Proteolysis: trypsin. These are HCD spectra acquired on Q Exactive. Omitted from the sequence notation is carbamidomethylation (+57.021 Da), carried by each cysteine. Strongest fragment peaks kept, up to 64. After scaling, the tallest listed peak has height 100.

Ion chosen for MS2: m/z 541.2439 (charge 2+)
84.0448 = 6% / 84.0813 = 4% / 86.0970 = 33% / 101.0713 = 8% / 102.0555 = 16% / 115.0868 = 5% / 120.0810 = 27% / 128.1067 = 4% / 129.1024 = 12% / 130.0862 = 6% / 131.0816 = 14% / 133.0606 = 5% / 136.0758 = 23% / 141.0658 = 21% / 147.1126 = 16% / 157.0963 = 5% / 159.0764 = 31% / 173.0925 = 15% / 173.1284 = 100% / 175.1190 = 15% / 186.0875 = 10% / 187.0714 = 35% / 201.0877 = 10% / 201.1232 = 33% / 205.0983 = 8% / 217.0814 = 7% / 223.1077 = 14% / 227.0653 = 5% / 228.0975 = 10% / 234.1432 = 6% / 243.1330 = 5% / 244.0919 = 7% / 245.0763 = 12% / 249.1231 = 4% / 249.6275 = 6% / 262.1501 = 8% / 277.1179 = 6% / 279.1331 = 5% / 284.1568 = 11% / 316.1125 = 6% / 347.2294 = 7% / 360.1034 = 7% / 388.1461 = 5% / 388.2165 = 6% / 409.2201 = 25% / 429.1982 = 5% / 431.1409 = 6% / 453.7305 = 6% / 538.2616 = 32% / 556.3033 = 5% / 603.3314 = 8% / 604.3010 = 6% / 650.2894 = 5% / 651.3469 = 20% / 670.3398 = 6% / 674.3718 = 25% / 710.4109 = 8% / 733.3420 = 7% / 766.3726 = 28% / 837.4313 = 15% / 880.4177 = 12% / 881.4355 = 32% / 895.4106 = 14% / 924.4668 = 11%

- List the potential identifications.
  - ADEDLEFSR, 0.99

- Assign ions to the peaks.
  175.1190  y1
262.1501  y2
409.2201  y3
538.2616  y4
651.3469  y5
766.3726  y6
895.4106  y7
187.0714  b2
316.1125  b3
431.1409  b4
159.0764  a2
360.1034  internal DED
84.0448  immonium E-H2O
86.0970  immonium L/I
102.0555  immonium E
120.0810  immonium F

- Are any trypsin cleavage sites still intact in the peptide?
  Missed sites: 0.

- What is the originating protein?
  Uncharacterized protein (PSYICH_LOCUS12260, A0A9P0GKL5), residues 83 to 91.